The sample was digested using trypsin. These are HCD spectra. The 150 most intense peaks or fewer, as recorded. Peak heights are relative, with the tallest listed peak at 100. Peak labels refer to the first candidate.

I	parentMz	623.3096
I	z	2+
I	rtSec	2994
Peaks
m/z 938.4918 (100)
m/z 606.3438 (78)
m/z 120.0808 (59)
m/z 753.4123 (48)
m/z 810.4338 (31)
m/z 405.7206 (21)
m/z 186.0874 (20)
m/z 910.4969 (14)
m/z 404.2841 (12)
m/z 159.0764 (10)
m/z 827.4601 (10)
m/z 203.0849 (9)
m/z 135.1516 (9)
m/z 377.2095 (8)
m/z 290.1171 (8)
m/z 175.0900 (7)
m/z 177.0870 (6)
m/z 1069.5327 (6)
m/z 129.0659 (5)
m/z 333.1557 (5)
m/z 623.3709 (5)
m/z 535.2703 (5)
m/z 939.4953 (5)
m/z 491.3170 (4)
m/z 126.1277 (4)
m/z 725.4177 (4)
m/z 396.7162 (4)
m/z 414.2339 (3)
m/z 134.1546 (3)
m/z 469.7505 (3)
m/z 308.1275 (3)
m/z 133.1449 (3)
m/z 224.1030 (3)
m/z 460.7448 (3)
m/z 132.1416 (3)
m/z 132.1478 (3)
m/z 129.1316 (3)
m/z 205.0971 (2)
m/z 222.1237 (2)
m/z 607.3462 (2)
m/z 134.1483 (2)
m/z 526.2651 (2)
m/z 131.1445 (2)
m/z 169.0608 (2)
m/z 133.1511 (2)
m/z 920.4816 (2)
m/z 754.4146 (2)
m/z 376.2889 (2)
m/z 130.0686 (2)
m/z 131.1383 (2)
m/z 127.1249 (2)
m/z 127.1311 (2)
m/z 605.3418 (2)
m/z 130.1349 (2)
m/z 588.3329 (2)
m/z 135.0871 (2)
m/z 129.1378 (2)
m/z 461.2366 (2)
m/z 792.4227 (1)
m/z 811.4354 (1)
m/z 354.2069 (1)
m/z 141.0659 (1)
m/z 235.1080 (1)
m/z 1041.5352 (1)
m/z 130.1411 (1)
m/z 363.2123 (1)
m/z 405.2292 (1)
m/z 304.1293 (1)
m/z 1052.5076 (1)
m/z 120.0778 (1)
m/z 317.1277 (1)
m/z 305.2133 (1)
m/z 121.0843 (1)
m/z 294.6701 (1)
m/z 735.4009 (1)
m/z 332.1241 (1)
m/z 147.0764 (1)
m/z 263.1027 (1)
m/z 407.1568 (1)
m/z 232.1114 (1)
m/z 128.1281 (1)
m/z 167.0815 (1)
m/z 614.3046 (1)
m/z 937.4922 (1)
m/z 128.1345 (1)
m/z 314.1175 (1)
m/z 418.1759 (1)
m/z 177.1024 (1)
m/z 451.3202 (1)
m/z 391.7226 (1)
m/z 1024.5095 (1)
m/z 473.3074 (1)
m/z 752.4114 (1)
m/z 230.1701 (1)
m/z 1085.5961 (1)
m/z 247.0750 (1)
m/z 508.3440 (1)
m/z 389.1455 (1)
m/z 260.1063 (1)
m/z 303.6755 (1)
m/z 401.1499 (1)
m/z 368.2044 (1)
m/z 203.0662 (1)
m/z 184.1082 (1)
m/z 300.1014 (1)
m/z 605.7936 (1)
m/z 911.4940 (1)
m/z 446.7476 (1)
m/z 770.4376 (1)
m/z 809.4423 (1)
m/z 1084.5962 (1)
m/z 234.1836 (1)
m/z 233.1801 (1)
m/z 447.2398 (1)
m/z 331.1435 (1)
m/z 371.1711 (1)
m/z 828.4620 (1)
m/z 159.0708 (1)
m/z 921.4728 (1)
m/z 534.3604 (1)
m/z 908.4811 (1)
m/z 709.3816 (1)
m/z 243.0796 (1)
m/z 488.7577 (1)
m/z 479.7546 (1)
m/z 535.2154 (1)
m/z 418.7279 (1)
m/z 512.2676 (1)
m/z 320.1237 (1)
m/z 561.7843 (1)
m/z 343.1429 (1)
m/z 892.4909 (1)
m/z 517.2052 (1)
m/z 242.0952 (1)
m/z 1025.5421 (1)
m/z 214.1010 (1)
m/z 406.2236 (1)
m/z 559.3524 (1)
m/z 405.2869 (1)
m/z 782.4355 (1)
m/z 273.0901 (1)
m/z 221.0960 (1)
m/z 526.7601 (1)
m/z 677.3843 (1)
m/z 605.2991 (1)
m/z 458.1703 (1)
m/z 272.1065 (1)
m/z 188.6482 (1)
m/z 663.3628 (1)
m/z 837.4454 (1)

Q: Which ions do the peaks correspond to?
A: 177.0870 [y2 +AS]; 308.1275 [y3 +M]; 404.2841 [b1 +[TMTpro]-V]; 491.3170 [b2 +S]; 606.3438 [b3 +D]; 753.4123 [b4 +F]; 810.4338 [b5 +G]; 938.4918 [b6 +Q]; 1069.5327 [b7 +M]; 159.0764 [y2-H2O]; 290.1171 [y3-H2O]; 418.1759 [y4-H2O]; 473.3074 [b2-H2O]; 588.3329 [b3-H2O]; 735.4009 [b4-H2O]; 792.4227 [b5-H2O]; 920.4816 [b6-H2O]; 921.4728 [b6-NH3]; 1052.5076 [b7-NH3]; 376.2889 [a1]; 725.4177 [a4]; 782.4355 [a5]; 910.4969 [a6]; 1041.5352 [a7]; 614.3046 [parent-H2O 2+]; 175.0900 [int. MA-CO]; 177.1024 [int. FG-CO]; 186.0874 [int. GQ]; 203.0662 [int. SD]; 203.0849 [int. MA]; 205.0971 [int. FG]; 232.1114 [int. QM-CO]; 235.1080 [int. DF-CO]; 260.1063 [int. QM]; 263.1027 [int. DF]; 317.1277 [int. GQM]; 320.1237 [int. DFG]; 331.1435 [int. QMA]; 333.1557 [int. FGQ]; 407.1568 [int. SDFG]; 120.0808 [imm(F)]; 305.2133 [tag ion]; 126.1277 [reporter]; 127.1249 [reporter]; 127.1311 [reporter]; 128.1281 [reporter]; 128.1345 [reporter]; 129.1316 [reporter]; 129.1378 [reporter]; 130.1349 [reporter]; 130.1411 [reporter]; 131.1383 [reporter]; 131.1445 [reporter]; 132.1416 [reporter]; 132.1478 [reporter]; 133.1449 [reporter]; 133.1511 [reporter]; 134.1483 [reporter]; 134.1546 [reporter]; 135.1516 [reporter]; 121.0843 [imm(F) isotope]; 405.2869 [b1 isotope]; 607.3462 [b3 isotope]; 754.4146 [b4 isotope]; 811.4354 [b5 isotope]; 911.4940 [a6 isotope]; 939.4953 [b6 isotope]

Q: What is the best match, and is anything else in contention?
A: [TMTpro]-VSDFGQMAS, probability 99%

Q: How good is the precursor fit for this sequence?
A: The error is +1.2 ppm relative to the theoretical m/z of 623.3089.

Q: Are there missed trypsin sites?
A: Zero.

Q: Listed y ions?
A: y2 and y3.